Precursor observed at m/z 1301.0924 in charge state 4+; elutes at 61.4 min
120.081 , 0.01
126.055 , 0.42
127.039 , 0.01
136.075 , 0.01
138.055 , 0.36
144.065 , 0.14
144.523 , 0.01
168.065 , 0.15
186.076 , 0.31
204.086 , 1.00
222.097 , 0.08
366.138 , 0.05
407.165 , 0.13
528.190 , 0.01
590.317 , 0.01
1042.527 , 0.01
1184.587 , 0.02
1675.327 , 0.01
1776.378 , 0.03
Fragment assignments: none
Putative IDs: unidentified
Neutral mass: 5200.340 Da

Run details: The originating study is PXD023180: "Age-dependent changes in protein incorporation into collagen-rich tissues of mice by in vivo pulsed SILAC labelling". Taxon: Mus musculus. Sample details: treatment: pulsed SILAC heavy lysine diet. Proteins were digested with trypsin. Frag. method: HCD.